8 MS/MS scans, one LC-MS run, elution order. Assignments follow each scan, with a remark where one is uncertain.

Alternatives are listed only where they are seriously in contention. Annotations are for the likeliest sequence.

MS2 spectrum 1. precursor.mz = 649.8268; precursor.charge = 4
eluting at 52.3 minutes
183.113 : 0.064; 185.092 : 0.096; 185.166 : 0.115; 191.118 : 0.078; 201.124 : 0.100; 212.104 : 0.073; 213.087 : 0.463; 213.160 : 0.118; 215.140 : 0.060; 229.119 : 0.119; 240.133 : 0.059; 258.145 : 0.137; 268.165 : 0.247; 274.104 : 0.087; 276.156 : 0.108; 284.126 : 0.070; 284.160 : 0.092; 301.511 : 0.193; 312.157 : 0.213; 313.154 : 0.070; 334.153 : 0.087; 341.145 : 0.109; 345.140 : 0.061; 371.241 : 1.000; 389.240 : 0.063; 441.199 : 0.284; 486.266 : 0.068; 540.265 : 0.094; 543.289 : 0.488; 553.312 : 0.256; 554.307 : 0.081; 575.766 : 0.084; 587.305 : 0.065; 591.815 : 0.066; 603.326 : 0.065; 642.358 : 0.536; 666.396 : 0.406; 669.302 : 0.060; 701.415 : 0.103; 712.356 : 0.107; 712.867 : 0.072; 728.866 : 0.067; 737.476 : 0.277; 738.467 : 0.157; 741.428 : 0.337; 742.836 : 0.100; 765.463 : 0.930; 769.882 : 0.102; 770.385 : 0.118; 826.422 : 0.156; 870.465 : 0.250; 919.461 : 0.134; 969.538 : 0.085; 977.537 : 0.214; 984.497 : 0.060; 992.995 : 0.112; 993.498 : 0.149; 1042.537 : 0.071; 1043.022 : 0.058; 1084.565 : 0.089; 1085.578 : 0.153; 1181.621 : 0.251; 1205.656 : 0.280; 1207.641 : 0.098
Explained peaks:
mz,ion
276.156,y2
389.240,y3
701.415,y6
712.356,y12(2+)
769.882,y13(2+)
826.422,y14(2+)
919.461,y15(2+)
992.995,y16(2+)
1042.537,y17(2+)
345.140,b4
258.145,y2-H2O
993.498,y8-NH3
984.497,y16-NH3(2+)
212.104,b3-H2O
770.385,y13(2+) isotope
Match: ATGDPAVFWLDEGRAH[+57.0215]DAQLIEK (confidence 25%); alternatively ATGDPAVFWLDEGRAHD[+57.0215]AQLIEK (confidence 5%); alternatively ATGDPAVFWLDE[+57.0215]GRAHDAQLIEK (confidence 5%)
These differ only in where the modification sits.

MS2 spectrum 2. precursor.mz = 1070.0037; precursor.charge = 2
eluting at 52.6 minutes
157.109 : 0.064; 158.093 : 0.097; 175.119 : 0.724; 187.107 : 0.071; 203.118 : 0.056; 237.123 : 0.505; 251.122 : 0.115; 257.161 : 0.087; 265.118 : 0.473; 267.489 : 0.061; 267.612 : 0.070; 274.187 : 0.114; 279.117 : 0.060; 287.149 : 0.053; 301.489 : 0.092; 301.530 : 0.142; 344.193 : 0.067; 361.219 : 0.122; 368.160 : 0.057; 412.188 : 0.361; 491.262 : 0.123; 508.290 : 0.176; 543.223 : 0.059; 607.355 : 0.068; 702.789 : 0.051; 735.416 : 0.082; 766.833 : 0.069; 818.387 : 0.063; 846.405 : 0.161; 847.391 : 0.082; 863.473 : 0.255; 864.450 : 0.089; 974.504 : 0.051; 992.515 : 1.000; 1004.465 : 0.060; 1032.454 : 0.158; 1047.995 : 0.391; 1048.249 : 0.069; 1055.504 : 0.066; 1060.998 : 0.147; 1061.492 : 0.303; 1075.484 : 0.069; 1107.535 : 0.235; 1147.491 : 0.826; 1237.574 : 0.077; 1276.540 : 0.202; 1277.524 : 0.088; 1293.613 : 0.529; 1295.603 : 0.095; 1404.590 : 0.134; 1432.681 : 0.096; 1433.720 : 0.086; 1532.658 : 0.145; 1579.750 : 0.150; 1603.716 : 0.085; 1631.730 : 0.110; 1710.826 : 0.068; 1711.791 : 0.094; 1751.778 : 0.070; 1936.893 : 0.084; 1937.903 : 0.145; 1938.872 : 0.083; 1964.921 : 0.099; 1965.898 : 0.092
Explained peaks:
mz,ion
175.119,y1
274.187,y2
361.219,y3
508.290,y4
607.355,y5
735.416,y6
863.473,y7
992.515,y8
1107.535,y9
1293.613,y11
265.118,b2
412.188,b3
543.223,b4
846.405,b6
1032.454,b8
1147.491,b9
1276.540,b10
1404.590,b11
702.789,b11(2+)
1532.658,b12
766.833,b12(2+)
1631.730,b13
1964.921,b16
157.109,y1-H2O
158.093,y1-NH3
257.161,y2-NH3
344.193,y3-NH3
491.262,y4-NH3
974.504,y8-H2O
1432.681,y12-NH3
1579.750,y13-NH3
237.123,a2
1004.465,a8
1603.716,a13
1936.893,a16
1060.998,parent-H2O(2+)
1061.492,parent-NH3(2+)
187.107,SV internal
251.122,FM-CO internal
279.117,FM internal
1937.903,a16 isotope
Match: TYFMFRGEN[+0.9840]EQQVFSVR (confidence 99%)

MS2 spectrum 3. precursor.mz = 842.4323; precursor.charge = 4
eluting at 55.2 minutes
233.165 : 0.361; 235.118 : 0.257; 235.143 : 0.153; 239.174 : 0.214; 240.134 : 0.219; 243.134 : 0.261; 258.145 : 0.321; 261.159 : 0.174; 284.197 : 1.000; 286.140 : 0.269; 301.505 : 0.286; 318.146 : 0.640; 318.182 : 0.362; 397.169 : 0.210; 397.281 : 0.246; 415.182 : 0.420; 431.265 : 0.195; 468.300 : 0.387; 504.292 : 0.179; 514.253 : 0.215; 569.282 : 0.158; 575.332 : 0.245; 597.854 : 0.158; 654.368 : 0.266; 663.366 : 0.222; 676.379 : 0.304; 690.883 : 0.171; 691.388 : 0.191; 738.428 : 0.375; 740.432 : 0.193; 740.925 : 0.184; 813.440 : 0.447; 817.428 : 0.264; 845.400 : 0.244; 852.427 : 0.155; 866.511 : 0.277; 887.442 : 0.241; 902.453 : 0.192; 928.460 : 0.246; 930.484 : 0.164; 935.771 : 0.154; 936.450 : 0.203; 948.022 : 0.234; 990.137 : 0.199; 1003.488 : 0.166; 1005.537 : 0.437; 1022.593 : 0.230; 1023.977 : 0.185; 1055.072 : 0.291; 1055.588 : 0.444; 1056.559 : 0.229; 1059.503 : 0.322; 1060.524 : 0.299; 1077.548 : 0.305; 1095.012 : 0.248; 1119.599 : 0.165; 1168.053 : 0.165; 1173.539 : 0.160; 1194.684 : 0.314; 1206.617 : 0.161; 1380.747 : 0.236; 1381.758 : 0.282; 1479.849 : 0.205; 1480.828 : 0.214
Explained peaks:
mz,ion
504.292,y4
575.332,y5
676.379,y6
813.440,y7
928.460,y8
1059.503,y9
1173.539,y10
845.400,y14(2+)
1168.053,y21(2+)
935.771,y26(3+)
990.137,y27(3+)
284.197,b3
397.281,b4
318.182,VFA internal
Match: AVILYGGEKVFAAGADIKEMQNMDHTAMVVR via the M+2 peak (confidence 90%)

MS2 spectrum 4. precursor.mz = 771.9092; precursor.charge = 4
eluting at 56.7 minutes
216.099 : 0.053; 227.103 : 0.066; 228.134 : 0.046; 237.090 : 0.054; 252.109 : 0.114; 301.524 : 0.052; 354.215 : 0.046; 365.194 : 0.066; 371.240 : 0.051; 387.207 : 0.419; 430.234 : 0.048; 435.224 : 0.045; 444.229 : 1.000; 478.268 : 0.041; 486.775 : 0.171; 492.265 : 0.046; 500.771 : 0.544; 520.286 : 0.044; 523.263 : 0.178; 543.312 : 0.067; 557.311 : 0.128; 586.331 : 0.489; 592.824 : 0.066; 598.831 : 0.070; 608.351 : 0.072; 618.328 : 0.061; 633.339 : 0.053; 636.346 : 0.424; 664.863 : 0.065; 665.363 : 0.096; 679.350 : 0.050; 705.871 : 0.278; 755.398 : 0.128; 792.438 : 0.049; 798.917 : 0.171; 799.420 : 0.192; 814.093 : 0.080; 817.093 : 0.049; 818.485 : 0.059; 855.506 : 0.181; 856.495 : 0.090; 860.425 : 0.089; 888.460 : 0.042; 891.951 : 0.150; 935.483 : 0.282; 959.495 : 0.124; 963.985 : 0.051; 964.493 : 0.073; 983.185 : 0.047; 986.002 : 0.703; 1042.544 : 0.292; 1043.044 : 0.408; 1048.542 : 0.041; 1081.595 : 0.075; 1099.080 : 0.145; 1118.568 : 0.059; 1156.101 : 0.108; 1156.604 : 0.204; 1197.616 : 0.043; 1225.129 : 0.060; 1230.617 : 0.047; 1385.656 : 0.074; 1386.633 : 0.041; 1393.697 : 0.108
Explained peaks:
mz,ion
371.240,y3
586.331,y6
592.824,y11(2+)
705.871,y13(2+)
755.398,y14(2+)
798.917,y15(2+)
891.951,y16(2+)
935.483,y17(2+)
986.002,y18(2+)
1042.544,y19(2+)
1099.080,y20(2+)
1156.101,y21(2+)
523.263,b6
636.346,b7
387.207,b8(2+)
444.229,b9(2+)
500.771,b10(2+)
557.311,b11(2+)
354.215,y3-NH3
228.134,y4-NH3(2+)
1393.697,y13-NH3
618.328,b7-H2O
435.224,b9-H2O(2+)
598.831,b12-H2O(2+)
608.351,a7
216.099,GGT internal
227.103,PE internal
252.109,HN internal
365.194,IHN internal
799.420,y15(2+) isotope
1043.044,y19(2+) isotope
1156.604,y21(2+) isotope
Match: HAGGTVIHNLITSWSVPEVVREN[+0.9840]GGTPVR via the M+1 peak (confidence 90%)

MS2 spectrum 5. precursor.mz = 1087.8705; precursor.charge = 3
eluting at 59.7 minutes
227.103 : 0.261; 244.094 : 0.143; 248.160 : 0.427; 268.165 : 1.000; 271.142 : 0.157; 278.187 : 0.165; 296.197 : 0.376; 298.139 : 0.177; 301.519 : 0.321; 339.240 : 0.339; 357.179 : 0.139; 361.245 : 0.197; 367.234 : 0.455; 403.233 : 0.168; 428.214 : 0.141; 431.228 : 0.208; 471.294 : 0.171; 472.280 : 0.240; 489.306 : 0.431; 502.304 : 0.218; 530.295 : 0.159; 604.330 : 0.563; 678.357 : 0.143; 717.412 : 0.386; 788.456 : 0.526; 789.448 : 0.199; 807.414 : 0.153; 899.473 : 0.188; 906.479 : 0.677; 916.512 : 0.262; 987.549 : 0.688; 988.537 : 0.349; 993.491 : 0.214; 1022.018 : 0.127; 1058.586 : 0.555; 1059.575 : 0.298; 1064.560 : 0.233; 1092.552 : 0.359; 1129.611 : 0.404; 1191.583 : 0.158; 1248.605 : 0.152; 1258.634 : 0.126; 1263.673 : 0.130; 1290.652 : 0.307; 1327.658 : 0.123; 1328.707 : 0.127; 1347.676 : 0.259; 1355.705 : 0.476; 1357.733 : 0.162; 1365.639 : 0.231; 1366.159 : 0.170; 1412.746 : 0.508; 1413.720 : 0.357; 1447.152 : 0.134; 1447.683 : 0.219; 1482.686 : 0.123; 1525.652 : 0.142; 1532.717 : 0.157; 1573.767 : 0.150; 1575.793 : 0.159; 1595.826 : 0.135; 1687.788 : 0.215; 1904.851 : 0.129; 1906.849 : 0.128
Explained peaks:
mz,ion
248.160,y2
361.245,y3
489.306,y4
604.330,y5
717.412,y6
788.456,y7
916.512,y8
987.549,y9
1058.586,y10
1129.611,y11
1355.705,y13
678.357,y13(2+)
1412.746,y14
1365.639,y25(2+)
1482.686,y27(2+)
296.197,b3
367.234,b4
530.295,b5
906.479,b8
1092.552,b9
1290.652,b11
1347.676,b12
1573.767,b14
1904.851,b17
471.294,y4-H2O
472.280,y4-NH3
899.473,y8-NH3
278.187,b3-H2O
339.240,a4
502.304,a5
1064.560,a9
227.103,PE internal
244.094,EN internal
268.165,PVA internal
298.139,PEA internal
357.179,IDQ internal
428.214,QAID internal
431.228,PVAY internal
Match: VPVAYGYRWPTGPENC[+57.0215]GPEAAAQAIDQITK via the M+2 peak (confidence 95%)

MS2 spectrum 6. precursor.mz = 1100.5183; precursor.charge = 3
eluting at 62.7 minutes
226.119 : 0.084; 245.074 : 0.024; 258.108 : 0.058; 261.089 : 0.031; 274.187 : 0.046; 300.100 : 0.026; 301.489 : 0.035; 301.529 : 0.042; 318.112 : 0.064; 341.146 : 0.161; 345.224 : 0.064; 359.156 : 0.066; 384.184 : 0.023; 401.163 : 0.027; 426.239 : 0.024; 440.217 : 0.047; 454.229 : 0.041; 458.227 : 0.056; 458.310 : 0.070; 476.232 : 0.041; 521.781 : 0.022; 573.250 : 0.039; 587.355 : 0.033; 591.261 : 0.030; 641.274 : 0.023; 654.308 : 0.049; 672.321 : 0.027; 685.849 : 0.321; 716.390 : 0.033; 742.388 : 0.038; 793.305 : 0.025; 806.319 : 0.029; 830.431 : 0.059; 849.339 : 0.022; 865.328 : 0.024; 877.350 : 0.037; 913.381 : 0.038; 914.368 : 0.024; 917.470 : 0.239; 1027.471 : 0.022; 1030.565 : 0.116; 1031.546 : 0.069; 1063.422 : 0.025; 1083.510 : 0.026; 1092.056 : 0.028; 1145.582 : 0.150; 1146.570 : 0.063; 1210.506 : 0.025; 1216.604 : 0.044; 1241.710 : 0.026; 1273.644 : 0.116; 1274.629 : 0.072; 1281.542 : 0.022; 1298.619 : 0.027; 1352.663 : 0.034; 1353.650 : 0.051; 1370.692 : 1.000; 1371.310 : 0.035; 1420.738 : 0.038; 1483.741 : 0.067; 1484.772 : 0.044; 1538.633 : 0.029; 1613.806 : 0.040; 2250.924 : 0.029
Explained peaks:
mz,ion
274.187,y2
345.224,y3
458.310,y4
587.355,y5
716.390,y6
830.431,y7
917.470,y8
1030.565,y9
1145.582,y10
1216.604,y11
1273.644,y12
1370.692,y13
685.849,y13(2+)
742.388,y14(2+)
476.232,b5
591.261,b6
1210.506,b11
1281.542,b12
1538.633,b15
1352.663,y13-H2O
1353.650,y13-NH3
258.108,b3-H2O
359.156,b4-H2O
458.227,b5-H2O
573.250,b6-H2O
672.321,b7-H2O
226.119,PGA internal
341.146,PGAD internal
401.163,EAAE internal
454.229,PGADL internal
Match: STSTVDVDEFEAAEGM[+15.9949]ELPGADLSNEELAVR via the M+2 peak (confidence 90%)

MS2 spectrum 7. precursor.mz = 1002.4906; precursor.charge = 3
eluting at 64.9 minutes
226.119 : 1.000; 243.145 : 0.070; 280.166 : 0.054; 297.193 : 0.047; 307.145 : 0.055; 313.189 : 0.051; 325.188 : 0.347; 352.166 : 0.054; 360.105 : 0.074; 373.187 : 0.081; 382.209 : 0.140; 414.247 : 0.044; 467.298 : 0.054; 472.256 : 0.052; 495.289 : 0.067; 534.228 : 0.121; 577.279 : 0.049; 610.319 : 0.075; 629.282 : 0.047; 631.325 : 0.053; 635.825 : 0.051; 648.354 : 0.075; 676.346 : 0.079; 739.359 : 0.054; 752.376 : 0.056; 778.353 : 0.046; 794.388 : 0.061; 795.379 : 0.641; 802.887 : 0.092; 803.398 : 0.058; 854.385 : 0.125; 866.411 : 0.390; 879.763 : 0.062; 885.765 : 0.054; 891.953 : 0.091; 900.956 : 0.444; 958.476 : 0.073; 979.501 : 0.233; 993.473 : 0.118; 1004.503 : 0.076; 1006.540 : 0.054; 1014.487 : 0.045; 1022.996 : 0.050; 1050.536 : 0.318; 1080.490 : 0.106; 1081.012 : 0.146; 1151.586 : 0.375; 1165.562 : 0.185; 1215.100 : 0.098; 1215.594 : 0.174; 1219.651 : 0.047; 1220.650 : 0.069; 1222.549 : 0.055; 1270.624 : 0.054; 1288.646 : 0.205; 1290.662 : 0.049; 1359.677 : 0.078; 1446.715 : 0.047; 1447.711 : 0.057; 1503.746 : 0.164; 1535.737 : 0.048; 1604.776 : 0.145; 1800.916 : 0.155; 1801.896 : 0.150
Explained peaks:
mz,ion
795.379,y6
866.411,y7
979.501,y8
1050.536,y9
1151.586,y10
1288.646,y11
1359.677,y12
1446.715,y13
1503.746,y14
752.376,y14(2+)
1604.776,y15
802.887,y15(2+)
1800.916,y17
900.956,y17(2+)
958.476,y18(2+)
1022.996,y19(2+)
1080.490,y20(2+)
1165.562,y22(2+)
1215.100,y23(2+)
352.166,b3
577.279,b5
676.346,b6
534.228,y4-NH3
778.353,y6-NH3
1270.624,y11-H2O
635.825,y11-H2O(2+)
794.388,y15-NH3(2+)
891.953,y17-H2O(2+)
1014.487,y19-NH3(2+)
648.354,a6
226.119,PQ internal
325.188,PQV internal
360.105,DED internal
373.187,FPQ internal
382.209,PQVG internal
472.256,FPQV internal
610.319,PQVGID internal
1215.594,y23(2+) isotope
1447.711,y13 isotope
Match: GFFPQVGIDEDPVTGSAHTALAPFW[+31.9898]SAR (confidence 85%)

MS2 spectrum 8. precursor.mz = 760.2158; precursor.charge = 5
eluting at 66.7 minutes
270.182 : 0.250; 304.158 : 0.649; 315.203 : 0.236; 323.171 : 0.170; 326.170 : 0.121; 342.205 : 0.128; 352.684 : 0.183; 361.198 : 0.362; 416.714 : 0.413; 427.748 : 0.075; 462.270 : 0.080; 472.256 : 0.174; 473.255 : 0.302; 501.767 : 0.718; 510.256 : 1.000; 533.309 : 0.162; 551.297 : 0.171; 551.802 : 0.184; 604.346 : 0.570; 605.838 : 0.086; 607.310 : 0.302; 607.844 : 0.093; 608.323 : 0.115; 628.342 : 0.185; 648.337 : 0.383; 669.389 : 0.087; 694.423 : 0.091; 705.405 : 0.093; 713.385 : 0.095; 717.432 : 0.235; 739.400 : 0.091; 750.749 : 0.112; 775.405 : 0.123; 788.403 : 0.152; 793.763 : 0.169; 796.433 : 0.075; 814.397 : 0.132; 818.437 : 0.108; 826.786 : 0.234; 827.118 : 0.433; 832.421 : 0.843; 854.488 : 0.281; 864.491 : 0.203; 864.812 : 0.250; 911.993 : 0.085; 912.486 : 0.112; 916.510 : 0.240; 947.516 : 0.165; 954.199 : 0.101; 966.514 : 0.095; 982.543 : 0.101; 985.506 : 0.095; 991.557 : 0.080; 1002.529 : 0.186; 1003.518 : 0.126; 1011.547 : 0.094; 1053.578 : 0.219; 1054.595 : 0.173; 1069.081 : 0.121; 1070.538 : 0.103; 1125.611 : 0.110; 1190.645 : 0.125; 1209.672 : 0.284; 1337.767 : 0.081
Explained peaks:
mz,ion
315.203,y3
462.270,y4
533.309,y5
604.346,y6
717.432,y7
854.488,y8
427.748,y8(2+)
982.543,y9
1053.578,y10
1209.672,y12
1337.767,y13
669.389,y13(2+)
510.256,b5-CH4SO
607.310,b6-CH4SO
832.421,b8-CH4SO
1002.529,b10-CH4SO
Match: TM[+15.9949]PDLPPQIGVLVELDKPN[+0.9840]AEIAKGVAQHIAAFAPK via the M+1 peak (confidence 55%); alternatively TM[+15.9949]PDLPPQ[+0.9840]IGVLVELDKPNAEIAKGVAQHIAAFAPK via the M+1 peak (confidence 20%); alternatively TM[+15.9949]PDLPPQIGVLVELDKPNAEIAKGVAQHIAAFAPK via the M+2 peak (confidence 10%)
Either deamidation, or the instrument picked a heavier isotope.

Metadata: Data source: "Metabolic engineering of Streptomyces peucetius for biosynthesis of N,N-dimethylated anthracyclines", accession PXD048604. This one is from Streptomyces peucetius subsp. caesius. enzyme=trypsin. Instrument: Q Exactive HF, HCD.